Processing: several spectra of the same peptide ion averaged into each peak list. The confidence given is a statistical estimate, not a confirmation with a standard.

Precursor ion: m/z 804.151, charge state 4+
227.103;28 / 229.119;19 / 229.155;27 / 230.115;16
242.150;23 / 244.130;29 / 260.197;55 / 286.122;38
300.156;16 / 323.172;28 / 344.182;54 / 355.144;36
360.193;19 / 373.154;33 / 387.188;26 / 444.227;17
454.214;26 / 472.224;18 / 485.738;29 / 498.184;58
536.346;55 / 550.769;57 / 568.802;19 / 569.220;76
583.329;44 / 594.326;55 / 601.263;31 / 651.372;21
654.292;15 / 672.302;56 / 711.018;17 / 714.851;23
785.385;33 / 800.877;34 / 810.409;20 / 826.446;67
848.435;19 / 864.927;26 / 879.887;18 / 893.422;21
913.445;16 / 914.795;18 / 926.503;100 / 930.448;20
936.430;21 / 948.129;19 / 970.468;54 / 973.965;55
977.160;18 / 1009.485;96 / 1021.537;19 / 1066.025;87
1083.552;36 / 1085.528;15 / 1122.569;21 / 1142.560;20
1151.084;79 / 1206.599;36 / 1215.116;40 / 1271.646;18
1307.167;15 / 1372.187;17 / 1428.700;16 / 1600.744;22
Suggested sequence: PGMSVEAIQGIIASMKGDYEDRVDDYIIK [confident]
Modifications: none
Calculated monoisotopic mass: 3212.5734 Da
Share of listed intensity explained: 61%
Protein match: Pole-localizer protein TmaR (tmaR, P0A8M6)
Taxon: Escherichia coli
Stretches of unproven order: P1-M3, G17-D18, Y19-E20, D21-D24, Y26-I27, I28-K29
Annotation: 1009.485 y17++ | 1066.025 y18++ | 1151.084 y20++ | 672.302 b7 | 536.346 y4 | 973.965 y16++ | 260.197 y2 | 970.468 b10 | 1215.116 y21++ | 286.122 b3 | 355.144 b4-H2O | 1083.552 b11 | 1206.599 y21-NH3++ | 800.877 y13++ | 785.385 b8 | 373.154 b4 | 601.263 b6 | 864.927 y14++ | 387.188 int(SVEA) | 454.214 b5-H2O | 242.150 int(IQ) | 714.851 y11++ | 1600.744 y13 | 651.372 y5 | 1122.569 y19++ | 810.409 y21+++ | 930.448 y15++ | 1142.560 y20-NH3++ | 229.119 int(VE) | 848.435 y7-NH3 | 568.802 y9++ | 472.224 b5 | 1271.646 y22++ | 914.795 y24+++ | 444.227 a5 | 711.018 y18+++ | 300.156 int(VEA) | 1428.700 y11 | 913.445 b9 | 654.292 b7-H2O | 1307.167 y23++

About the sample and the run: This sample is of Escherichia coli origin. The data were collected using HCD fragmentation.